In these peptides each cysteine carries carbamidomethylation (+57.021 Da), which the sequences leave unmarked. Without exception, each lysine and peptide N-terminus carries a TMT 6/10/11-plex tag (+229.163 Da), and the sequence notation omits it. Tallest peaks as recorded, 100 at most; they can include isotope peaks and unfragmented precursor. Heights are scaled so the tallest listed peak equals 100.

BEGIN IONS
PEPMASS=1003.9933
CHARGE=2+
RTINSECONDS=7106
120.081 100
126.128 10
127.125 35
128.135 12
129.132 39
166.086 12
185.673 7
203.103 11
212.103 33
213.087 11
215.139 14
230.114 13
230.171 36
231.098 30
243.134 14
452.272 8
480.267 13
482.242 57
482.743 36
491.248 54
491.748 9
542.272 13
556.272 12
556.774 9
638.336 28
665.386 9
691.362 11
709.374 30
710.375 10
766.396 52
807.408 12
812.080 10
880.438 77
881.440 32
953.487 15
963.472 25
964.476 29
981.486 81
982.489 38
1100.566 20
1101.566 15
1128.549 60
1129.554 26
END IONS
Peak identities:
immonium F	120.081
reporter	126.128
reporter	127.125
reporter	128.135
reporter	129.132
y1	166.086
internal TE-28	203.103
internal GTA-18	212.103
internal TE-18	213.087
internal LE-28	215.139
internal GTA	230.114
tag ion	230.171
internal TE	231.098
internal LE	243.134
a2	452.272
b2	480.267
y4-18	491.248
b4	638.336
b5-18	691.362
b5	709.374
b5 isotope	710.375
b6	766.396
b7	880.438
b7 isotope	881.440
a8	953.487
b8-18	963.472
b8-18 isotope	964.476
b8	981.486
b8 isotope	982.489
a9	1100.566
a9 isotope	1101.566
b9	1128.549
b9 isotope	1129.554
Hits:
  YSGTAGNTFLEGATELF [almost certain]
Elemental formula: C88[13C]4H136N19[15N]O30; Theoretical neutral mass: 2005.9836 Da; Precursor mass error: -5.7 ppm; Explained intensity: 85%; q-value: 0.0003; Measured neutral mass: 2005.972 Da; Specificity: one end was not made by the enzyme

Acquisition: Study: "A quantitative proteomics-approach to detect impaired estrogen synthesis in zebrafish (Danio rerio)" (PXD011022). organism=Danio rerio. The sample: material: liver; time: 21 days exposure. The proteins had been digested by trypsin. The measurements were made on Q Exactive.